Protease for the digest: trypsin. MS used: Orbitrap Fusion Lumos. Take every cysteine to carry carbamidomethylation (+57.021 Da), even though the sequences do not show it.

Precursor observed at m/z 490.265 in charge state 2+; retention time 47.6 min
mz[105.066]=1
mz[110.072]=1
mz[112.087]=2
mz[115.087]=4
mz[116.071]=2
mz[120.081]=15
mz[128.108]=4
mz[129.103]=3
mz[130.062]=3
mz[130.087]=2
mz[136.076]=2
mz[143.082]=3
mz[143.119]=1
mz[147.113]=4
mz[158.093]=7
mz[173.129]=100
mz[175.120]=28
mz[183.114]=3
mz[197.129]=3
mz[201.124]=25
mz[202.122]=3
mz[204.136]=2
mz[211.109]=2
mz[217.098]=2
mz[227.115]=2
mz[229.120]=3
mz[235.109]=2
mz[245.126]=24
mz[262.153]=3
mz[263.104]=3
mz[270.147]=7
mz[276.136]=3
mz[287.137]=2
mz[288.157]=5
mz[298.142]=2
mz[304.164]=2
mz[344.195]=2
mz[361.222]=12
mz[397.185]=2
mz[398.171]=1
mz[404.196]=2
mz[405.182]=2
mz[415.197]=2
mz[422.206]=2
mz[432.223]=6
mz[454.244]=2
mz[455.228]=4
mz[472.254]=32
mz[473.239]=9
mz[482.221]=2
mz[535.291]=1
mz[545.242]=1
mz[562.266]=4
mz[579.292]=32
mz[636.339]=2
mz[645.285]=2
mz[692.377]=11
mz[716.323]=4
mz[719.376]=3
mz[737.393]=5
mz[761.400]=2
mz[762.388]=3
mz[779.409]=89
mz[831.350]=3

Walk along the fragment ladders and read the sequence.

The precursor m/z of 490.265 at charge 2+ translates to a neutral mass of 978.515 Da.

Stepping through the y ions from the C-terminus, beginning from water plus a proton (19.018):
y1 175.120: +156.102 = R
y2 304.164: +129.044 = E
y3 432.223: +128.059 = Q
y4 579.292: +147.069 = F
y5 692.377: +113.085 = L/I
y6 779.409: +87.032 = S
Difference between MH+ and the last y ion: 200.11 = a gap that fits L/I + S, or T + V (order open)

Series: b; read from: N-terminus; start: a proton (1.007):
b2 201.124: +200.117 = a gap that fits L/I + S, or T + V (order open)
b3 288.157: +87.033 = S

Result: [200.117 Da]SLFQER, incomplete where a mass is shown. I and L are not distinguished.

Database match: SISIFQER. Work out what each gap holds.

200.117 Da is SI, whose residues add up to 200.116.
Total: 978.513 Da calculated, 978.515 Da from the precursor.

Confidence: confident, 99%
Annotated peaks: imm R-NH3 112.087 | imm F 120.081 | y1-NH3 158.093 | a2 173.129 | y1 175.120 | b2-H2O 183.114 | b2 201.124 | b3-H2O 270.147 | FQ internal 276.136 | y2-NH3 287.137 | b3 288.157 | y2 304.164 | FQE internal 405.182 | y3-NH3 415.197 | y3 432.223 | y4-NH3 562.266 | y4 579.292 | y5 692.377 | y6-H2O 761.400 | y6-NH3 762.388 | y6 779.409